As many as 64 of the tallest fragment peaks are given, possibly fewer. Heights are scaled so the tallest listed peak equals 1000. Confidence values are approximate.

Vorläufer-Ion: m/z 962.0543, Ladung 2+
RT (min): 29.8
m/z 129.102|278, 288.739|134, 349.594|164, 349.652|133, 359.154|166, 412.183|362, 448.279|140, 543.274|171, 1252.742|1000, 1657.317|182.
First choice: DAATALKPGQILLLQNTR (prob. 60%)
Peak assignments: y11 at 1252.742; b5-H2O at 412.183; b6 at 543.274; b4 at 359.154

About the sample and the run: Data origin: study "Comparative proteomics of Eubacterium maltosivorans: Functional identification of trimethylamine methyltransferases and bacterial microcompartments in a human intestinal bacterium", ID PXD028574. The sample comes from Eubacterium maltosivorans. Conditions of this sample: material: cells; medium: basal medium with 2.5 g/L peptone and 2.5 g/L yeast extract; time: late exponential phase. Proteins were proteolysed with trypsin. These are HCD spectra acquired on Orbitrap Exploris 480.